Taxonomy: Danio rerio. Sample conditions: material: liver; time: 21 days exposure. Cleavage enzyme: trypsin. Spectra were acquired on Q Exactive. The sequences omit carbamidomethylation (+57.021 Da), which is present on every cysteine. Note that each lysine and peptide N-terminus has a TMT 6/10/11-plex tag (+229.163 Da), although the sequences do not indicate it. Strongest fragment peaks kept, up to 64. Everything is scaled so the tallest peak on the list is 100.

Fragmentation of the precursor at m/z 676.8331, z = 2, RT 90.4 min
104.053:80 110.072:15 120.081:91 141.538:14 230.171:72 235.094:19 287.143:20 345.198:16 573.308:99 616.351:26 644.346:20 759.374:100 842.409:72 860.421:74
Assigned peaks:
345.198: b1 +D
573.308: b3 +LD
644.346: b4 +A
759.374: b5 +D
860.421: b6 +T
842.409: b6-H2O
616.351: a4
104.053: immonium M
230.171: cleaved tag
Potential peptides:
1. DLDADTVMML	99%
Modifications: only the fixed ones; Precursor mass error: -3.7 ppm; Share of listed intensity explained: 78%; Measured neutral mass: 1351.652 Da